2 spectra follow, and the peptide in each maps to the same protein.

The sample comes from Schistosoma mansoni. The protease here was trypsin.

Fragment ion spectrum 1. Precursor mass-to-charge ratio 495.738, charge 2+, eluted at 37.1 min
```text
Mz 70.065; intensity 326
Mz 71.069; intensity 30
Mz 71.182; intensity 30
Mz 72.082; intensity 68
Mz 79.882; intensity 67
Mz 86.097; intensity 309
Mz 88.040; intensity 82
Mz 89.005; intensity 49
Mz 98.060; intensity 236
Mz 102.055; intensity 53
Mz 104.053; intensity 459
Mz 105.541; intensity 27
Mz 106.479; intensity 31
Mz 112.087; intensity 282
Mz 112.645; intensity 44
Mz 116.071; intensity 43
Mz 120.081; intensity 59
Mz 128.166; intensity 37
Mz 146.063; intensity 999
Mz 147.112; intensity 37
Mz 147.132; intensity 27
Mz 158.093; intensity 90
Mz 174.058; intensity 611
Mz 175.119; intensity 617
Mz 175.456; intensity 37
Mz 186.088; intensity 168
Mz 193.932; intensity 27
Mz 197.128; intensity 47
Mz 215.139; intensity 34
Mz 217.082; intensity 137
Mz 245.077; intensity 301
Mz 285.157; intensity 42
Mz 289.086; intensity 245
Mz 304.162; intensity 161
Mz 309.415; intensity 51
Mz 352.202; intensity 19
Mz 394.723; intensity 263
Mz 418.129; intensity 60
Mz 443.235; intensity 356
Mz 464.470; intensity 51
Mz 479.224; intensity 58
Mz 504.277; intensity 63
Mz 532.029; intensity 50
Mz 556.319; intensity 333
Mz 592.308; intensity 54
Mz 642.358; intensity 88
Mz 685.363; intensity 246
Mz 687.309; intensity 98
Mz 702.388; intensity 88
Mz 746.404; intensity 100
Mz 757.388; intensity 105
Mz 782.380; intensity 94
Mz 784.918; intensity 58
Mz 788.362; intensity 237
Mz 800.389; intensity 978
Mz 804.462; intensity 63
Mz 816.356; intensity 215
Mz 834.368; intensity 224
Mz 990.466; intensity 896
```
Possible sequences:
* [Acetyl]-MDELRER	0.99
Peak annotations: y1 +R 175.119, y2 +E 304.162, y5 +ELR 702.388, b1 +[Acetyl]-M 174.058, b2 +D 289.086, b3 +E 418.129, b5 +LR 687.309, b6 +E 816.356, y1-NH3 158.093, y3-NH3 443.235, y4-NH3 556.319, y5-NH3 685.363, y6-NH3 800.389, a1 146.063, a6 788.362, parent 990.466, int(DE-CO) 217.082, int(DE) 245.077, immonium L/I 86.097, immonium D 88.040, immonium E 102.055, immonium M 104.053, immonium R-NH3 112.087

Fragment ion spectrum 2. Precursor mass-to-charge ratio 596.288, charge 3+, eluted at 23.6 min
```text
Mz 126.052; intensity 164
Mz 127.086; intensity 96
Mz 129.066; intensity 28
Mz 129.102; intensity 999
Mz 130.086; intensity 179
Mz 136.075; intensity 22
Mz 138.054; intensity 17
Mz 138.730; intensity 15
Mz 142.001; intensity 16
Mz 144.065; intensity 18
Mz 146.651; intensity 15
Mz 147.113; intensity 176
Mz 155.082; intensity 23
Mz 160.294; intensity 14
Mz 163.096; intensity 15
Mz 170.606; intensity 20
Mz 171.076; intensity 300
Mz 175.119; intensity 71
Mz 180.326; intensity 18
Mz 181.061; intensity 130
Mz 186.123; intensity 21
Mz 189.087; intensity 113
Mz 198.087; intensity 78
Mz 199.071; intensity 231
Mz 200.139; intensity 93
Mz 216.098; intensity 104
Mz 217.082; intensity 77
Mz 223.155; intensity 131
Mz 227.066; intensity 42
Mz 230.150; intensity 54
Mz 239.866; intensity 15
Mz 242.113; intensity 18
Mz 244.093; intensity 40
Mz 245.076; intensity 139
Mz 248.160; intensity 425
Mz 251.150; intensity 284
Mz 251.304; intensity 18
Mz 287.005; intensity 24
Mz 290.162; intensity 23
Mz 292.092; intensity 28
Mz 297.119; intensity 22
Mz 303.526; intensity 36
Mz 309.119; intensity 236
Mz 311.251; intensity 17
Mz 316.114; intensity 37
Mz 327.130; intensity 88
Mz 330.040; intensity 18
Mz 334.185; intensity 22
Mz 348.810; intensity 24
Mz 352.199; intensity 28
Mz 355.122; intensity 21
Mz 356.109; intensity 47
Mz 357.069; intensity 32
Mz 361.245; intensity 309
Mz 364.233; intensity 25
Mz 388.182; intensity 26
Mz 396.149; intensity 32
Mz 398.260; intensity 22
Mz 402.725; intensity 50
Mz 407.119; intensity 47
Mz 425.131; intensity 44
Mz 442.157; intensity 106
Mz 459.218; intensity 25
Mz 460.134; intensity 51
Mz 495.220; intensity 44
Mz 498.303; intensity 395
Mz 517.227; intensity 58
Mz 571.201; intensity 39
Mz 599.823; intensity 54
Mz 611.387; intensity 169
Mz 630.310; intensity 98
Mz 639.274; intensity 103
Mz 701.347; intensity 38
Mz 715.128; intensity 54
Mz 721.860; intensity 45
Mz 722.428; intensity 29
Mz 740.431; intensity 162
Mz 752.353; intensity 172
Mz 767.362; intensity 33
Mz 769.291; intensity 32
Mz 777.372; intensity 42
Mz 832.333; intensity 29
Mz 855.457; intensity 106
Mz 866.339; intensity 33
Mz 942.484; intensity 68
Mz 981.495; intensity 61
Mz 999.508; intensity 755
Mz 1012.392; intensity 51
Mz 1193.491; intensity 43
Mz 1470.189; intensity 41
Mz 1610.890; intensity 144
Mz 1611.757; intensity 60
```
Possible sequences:
* ESQDEAKGSDEIHITK	0.99
Peak annotations: y1 +K 147.113, y2 +T 248.160, y3 +I 361.245, y4 +H 498.303, y5 +I 611.387, y6 +E 740.431, y7 +D 855.457, y8 +S 942.484, y9 +G 999.508, y11^2 +AK 599.823, y13^2 +DE 721.860, b2 +ES 217.082, y1-H2O 129.102, y1-NH3 130.086, y2-H2O 230.150, y9-H2O 981.495, y14-NH3^2 777.372, b2-H2O 199.071, b3-H2O 327.130, b4-H2O 442.157, b5-H2O 571.201, a2 189.087, int(KG) 186.123, int(SQ-H2O) 198.087, int(AK) 200.139, int(SQ) 216.098, int(IH-CO) 223.155, int(DE-H2O) 227.066, int(QD) 244.093, int(DE) 245.076, int(IH) 251.150, int(DEA) 316.114, int(HIT-H2O) 334.185, int(HIT) 352.199, int(IHI) 364.233, int(KGSD) 388.182, int(DEIH) 495.220

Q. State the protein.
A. 14-3-3 epsilon 2 (Q95W36).

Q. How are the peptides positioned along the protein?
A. MDELRER (1-7), ESQDEAKGSDEIHITK (69-84).

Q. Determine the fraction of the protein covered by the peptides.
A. Of 249 residues, they cover 23 (9%).